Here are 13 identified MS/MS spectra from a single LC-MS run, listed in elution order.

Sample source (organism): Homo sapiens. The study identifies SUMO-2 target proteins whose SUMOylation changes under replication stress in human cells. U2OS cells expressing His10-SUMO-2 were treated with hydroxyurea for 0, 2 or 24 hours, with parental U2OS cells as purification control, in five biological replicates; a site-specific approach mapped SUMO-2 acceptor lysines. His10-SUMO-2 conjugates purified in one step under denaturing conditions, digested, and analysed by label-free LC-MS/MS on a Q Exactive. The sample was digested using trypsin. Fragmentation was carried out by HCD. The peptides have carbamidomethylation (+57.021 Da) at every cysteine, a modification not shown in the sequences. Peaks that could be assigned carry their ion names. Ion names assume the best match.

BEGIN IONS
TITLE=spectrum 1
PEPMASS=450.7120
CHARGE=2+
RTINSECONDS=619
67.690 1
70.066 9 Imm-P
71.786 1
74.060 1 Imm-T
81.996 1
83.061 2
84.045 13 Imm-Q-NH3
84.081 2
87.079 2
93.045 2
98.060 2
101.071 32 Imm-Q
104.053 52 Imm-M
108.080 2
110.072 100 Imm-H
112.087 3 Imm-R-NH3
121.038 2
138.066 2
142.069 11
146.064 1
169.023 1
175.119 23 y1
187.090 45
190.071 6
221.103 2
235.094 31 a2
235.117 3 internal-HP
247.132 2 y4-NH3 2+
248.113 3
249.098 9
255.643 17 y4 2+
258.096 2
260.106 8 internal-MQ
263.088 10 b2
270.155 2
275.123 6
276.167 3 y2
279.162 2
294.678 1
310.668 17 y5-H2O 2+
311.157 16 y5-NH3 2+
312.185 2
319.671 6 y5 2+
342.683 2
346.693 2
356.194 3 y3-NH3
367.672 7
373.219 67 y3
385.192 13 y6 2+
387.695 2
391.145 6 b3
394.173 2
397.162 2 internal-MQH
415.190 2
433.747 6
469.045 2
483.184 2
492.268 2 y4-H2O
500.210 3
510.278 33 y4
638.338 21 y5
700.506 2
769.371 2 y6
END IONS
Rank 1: MMQHPTR, 99%
Observed mass: 899.409 Da
Residues the ladder does not order: none

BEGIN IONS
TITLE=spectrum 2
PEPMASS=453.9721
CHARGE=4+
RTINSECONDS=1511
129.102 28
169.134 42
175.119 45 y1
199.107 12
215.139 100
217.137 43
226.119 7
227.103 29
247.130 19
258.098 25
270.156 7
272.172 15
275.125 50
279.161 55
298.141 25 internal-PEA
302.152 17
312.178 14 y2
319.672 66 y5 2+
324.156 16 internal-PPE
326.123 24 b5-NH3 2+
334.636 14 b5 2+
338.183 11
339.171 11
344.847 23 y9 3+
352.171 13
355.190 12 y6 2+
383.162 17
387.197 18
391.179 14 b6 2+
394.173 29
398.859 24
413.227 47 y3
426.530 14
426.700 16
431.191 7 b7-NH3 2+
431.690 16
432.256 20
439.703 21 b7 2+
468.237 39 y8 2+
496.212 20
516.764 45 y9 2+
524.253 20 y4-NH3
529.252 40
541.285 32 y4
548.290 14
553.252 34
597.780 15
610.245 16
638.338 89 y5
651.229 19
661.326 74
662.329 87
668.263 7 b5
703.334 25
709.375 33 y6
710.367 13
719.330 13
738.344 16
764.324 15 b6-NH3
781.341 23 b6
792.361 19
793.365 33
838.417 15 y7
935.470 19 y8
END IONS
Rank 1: (carb)-KEDHDLPPEAPQTHR, 99%
Observed mass: 1811.859 Da
Residues the ladder does not order: K1-D5

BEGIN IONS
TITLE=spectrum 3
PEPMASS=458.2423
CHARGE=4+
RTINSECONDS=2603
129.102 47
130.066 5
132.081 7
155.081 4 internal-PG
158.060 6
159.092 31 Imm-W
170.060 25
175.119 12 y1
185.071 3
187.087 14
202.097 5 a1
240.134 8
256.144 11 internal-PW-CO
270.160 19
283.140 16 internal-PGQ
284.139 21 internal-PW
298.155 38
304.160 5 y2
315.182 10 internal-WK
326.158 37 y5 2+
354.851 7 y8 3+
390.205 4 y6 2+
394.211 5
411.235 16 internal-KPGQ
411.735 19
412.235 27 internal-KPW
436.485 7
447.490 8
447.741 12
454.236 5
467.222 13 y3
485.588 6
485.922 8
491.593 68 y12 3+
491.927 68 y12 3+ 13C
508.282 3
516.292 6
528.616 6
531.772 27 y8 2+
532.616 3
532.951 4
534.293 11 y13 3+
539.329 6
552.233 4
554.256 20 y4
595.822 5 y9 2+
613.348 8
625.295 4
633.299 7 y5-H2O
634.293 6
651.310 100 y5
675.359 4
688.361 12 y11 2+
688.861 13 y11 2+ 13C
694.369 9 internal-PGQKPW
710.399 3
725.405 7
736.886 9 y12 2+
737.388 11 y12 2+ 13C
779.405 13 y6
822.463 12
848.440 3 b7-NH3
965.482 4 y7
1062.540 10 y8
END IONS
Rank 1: (carb)-WKPGQKPWKPSYER, 99%
Observed mass: 1828.940 Da
Residues the ladder does not order: G4-Q5

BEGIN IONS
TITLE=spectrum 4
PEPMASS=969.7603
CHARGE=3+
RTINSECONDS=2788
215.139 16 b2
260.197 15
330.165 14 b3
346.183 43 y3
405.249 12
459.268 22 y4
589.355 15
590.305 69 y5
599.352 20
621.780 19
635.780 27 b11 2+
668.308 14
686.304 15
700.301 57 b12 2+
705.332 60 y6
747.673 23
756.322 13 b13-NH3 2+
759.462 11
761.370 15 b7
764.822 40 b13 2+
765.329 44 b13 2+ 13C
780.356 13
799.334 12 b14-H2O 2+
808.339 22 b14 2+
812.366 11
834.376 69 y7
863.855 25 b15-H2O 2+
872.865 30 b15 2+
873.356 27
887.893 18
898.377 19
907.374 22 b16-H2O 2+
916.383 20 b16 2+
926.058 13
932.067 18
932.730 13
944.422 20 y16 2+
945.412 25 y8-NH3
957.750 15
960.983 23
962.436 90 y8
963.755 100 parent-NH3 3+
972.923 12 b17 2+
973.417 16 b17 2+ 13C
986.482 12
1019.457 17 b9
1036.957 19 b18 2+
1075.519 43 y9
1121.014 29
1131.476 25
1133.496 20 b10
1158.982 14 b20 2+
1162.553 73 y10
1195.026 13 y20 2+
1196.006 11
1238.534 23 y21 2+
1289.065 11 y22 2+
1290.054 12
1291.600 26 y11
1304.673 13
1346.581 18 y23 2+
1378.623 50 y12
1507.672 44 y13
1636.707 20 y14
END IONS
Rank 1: LTDTSKDEENHEESESLQEDMLGNR with an M+1 precursor, 90%
Observed mass: 2906.259 Da (M+1 peak)
Residues the ladder does not order: L1-T2, K6-D7, G23-R25

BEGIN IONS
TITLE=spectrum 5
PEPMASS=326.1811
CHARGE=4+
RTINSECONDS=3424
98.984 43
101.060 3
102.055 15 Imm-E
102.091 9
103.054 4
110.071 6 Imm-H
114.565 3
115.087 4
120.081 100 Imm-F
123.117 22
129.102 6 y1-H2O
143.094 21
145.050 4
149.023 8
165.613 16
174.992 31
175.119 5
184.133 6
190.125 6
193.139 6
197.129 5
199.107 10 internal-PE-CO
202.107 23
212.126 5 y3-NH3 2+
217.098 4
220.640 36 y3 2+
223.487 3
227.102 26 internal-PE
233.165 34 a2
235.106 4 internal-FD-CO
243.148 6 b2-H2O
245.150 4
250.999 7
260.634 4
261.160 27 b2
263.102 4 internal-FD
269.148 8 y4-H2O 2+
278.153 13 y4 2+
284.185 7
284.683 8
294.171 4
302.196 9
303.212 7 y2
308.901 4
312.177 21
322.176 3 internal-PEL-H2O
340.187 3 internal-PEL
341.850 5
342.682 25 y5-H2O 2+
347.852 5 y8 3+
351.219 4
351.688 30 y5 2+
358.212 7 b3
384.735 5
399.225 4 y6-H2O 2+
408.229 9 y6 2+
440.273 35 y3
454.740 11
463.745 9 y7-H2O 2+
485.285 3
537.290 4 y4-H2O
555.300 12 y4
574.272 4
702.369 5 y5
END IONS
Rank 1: LFPELFDHRK, 99%
Observed mass: 1300.695 Da
Residues the ladder does not order: L1-F2, R9-K10

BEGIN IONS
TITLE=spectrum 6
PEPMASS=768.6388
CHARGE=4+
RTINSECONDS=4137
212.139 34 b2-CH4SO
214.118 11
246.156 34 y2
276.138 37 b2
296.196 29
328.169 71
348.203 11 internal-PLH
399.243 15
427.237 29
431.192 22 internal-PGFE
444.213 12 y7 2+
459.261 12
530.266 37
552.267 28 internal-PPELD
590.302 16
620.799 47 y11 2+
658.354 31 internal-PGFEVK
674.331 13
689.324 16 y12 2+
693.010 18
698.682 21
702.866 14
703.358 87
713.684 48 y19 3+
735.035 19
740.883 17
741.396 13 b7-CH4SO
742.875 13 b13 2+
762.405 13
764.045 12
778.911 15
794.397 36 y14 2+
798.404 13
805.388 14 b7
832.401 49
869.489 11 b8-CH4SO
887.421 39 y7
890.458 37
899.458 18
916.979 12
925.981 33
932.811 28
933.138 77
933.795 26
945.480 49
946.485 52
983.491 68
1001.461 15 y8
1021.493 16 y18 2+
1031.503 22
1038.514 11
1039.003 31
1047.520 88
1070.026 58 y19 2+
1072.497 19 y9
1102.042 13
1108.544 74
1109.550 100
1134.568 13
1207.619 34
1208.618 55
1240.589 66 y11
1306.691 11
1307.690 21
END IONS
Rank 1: M(ox)KPGFEVKPPELDPLHPAANPMEHFAR, 90%
Observed mass: 3070.526 Da
Residues the ladder does not order: M1-K2, P3-V7, P10-D13, P14-L15, P17-A18, P21-F25, A26-R27

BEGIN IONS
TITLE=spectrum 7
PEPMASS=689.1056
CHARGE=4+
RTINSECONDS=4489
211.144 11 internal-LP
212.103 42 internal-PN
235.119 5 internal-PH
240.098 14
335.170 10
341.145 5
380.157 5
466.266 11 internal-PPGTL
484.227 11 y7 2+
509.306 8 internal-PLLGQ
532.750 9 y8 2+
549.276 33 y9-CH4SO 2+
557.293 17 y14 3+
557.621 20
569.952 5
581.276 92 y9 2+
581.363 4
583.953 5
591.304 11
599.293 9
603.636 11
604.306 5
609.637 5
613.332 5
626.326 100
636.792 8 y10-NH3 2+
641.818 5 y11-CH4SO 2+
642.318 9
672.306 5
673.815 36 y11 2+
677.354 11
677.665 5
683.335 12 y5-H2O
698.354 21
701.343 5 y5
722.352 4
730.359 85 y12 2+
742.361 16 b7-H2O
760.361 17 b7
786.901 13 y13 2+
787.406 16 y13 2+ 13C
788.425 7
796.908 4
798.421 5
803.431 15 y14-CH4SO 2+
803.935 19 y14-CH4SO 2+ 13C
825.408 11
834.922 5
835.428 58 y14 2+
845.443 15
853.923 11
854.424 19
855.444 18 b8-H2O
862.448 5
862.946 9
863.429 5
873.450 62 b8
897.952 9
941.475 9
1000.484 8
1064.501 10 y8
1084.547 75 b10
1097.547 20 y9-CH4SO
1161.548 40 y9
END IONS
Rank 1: FPYPPGTLPNPLLGQPPHEHEM(ox)LR, 90%
Observed mass: 2752.393 Da
Residues the ladder does not order: F1-T7, P9-N10, G14-Q15, H18-E19, H20-R24

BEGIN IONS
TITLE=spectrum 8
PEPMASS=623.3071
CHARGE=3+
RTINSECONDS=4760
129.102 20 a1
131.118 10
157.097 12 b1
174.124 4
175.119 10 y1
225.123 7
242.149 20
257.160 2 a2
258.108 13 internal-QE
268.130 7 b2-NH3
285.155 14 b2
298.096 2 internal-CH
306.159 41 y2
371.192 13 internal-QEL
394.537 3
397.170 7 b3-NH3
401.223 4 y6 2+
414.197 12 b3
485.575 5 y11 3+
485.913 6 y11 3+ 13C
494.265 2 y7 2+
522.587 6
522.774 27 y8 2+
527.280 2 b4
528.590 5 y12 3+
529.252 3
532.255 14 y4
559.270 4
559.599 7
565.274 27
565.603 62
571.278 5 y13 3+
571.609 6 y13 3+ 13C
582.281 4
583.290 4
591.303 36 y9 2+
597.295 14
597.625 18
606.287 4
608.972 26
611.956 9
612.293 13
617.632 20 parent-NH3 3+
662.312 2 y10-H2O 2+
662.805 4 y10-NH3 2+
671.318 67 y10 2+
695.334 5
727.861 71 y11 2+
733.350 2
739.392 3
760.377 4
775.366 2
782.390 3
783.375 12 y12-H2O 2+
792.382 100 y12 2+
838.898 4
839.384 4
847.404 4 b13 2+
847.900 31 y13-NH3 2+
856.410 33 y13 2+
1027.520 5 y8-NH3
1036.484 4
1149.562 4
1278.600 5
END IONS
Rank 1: (carb)-LQELCHGWLRPEMR, 99%
Observed mass: 1866.899 Da
Residues the ladder does not order: L9-R10, P11-E12

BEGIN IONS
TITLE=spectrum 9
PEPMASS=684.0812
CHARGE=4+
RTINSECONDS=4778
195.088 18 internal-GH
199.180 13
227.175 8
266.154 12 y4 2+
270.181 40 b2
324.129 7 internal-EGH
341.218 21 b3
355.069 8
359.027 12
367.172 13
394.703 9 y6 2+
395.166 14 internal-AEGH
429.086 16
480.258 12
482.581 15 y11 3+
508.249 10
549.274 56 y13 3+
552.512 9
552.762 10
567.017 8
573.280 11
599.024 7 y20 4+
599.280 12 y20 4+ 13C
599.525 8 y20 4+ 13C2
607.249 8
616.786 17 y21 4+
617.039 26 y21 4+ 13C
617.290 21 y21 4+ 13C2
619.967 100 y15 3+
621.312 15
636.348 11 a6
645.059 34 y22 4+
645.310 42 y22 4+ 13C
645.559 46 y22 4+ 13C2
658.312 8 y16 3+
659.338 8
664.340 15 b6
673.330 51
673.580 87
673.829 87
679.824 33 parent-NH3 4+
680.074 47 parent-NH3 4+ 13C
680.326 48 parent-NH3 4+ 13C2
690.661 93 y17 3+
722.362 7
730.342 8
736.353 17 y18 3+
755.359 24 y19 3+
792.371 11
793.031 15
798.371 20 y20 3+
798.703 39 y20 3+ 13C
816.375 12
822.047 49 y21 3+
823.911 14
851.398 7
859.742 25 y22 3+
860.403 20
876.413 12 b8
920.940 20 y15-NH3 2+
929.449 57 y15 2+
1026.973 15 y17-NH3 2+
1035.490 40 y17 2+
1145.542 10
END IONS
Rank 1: (carb)-LLAEGHPDPDAELQRMEQEAERR, 99%
Observed mass: 2732.296 Da
Residues the ladder does not order: P9-D10, A11-E12, L13-E17, Q18-E19, A20-R23

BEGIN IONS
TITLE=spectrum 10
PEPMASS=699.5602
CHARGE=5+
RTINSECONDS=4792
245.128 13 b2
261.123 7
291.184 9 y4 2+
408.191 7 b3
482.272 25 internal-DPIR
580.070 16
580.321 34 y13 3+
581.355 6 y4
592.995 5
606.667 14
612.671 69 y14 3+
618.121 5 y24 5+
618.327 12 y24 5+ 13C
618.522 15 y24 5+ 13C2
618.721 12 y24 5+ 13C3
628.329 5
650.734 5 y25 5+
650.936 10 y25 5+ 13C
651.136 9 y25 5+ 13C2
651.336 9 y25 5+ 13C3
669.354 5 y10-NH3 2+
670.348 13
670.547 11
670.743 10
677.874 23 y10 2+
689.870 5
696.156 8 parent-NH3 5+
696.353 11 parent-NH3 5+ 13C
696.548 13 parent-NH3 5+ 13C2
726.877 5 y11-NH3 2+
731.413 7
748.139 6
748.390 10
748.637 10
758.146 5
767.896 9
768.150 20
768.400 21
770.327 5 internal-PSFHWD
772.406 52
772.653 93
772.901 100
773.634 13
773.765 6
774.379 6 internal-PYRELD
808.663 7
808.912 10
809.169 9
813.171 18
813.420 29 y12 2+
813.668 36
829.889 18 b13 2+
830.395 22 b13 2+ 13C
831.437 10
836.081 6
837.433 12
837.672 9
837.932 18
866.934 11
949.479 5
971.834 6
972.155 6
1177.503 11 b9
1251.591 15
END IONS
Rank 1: FPYPSFHWDPIRDPLRDPYRELDIHRR, 90%
Observed mass: 3492.765 Da
Residues the ladder does not order: F1-P2, P4-D9, P10-D13, R16-D17, P18-D23, I24-R27

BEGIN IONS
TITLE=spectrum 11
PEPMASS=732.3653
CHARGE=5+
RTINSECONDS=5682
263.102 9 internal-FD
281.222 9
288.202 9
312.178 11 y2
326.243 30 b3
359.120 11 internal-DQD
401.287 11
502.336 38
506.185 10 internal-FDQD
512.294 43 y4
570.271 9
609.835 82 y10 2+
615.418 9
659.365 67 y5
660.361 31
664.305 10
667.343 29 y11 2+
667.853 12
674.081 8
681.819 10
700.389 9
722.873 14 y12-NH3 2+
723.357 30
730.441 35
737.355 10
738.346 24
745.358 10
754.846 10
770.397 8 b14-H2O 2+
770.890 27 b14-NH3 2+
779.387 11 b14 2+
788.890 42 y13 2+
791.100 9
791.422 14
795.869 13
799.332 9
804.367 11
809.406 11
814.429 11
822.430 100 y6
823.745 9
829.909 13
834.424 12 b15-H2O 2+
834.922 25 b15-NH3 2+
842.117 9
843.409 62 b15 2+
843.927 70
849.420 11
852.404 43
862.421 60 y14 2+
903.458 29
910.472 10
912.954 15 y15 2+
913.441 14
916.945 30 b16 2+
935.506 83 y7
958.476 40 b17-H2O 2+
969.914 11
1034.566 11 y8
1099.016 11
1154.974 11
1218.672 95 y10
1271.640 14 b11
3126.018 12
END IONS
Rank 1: VLIVDWDVHHGQGTQFTFDQDPSVLYFSIHR with an M+1 precursor, 90%
Observed mass: 3656.790 Da (M+1 peak)
Residues the ladder does not order: V1-I3, V4-G11, Q12-T14, D19-Q20, P22-S23, S28-I29, H30-R31

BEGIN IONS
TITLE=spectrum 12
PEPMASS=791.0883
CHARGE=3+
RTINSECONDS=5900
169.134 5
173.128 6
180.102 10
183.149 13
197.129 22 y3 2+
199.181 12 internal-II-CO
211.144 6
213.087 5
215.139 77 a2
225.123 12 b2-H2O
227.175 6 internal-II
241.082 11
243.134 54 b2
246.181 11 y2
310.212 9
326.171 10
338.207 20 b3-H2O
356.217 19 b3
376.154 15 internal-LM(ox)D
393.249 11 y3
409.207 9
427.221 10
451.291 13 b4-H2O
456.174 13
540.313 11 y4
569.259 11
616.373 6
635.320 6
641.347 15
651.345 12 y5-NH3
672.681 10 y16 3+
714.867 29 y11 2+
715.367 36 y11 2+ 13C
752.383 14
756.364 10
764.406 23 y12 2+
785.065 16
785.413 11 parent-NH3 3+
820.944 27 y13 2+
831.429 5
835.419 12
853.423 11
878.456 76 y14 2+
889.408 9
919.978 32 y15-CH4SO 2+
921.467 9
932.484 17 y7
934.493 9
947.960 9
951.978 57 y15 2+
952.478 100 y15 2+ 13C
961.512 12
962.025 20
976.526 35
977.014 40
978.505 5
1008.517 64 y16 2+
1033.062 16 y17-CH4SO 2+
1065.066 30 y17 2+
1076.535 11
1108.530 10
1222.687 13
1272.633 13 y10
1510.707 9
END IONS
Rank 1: EIILM(ox)DLVRPQDTYQFFVK, 99%
Observed mass: 2370.243 Da
Residues the ladder does not order: E1-I2, P10-D12, T13-Q15, V18-K19

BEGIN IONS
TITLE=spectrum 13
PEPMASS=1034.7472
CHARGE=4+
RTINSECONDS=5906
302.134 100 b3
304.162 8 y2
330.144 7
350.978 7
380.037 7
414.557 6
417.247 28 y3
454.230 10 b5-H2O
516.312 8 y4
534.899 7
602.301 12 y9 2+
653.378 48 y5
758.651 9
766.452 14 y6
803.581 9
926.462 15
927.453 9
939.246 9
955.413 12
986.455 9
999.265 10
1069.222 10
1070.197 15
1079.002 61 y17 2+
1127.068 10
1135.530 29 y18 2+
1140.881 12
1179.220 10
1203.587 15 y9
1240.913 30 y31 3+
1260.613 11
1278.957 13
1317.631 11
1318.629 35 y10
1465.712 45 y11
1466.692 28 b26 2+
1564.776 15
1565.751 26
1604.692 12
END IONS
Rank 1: SVDLGEDNVTEQTNHIIIPSYASWFDYNCIHVIER with an M+1 precursor, 85%
Observed mass: 4134.960 Da (M+1 peak)
Residues the ladder does not order: S1-D3, G5-I17, P19-W24, Y27-C29, E34-R35